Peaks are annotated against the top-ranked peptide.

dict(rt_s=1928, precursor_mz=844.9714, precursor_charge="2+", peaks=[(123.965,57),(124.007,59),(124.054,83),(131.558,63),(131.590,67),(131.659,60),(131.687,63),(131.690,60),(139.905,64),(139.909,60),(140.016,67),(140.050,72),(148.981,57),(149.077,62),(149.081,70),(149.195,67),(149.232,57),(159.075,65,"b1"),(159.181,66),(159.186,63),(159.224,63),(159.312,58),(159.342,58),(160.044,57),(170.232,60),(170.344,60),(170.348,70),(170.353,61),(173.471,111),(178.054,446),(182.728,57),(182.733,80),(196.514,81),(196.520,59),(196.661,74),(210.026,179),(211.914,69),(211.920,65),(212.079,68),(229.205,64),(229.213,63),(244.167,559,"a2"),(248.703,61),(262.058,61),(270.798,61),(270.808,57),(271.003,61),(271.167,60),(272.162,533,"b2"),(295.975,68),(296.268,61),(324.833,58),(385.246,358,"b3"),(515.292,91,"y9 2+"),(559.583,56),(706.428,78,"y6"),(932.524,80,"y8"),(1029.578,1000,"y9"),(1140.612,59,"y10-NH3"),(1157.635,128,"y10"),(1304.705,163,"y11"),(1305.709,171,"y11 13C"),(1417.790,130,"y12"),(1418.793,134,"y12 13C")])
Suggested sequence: [Carbamidomethyl]-TILFQPPEGTFIIR (moderate, 80%)
Neutral mass: 1687.928 Da

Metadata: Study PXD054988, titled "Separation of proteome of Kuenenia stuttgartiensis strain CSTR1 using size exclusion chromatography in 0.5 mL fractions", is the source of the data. The sample comes from Candidatus Kuenenia stuttgartensis. Sample conditions: run type: fraction series; strain: CSTR1; material: cell extract; extract: size exclusion fraction F18 (0.5 mL); fraction: F18. Digest: trypsin. The spectra come from Orbitrap Fusion, and fragmentation was by HCD.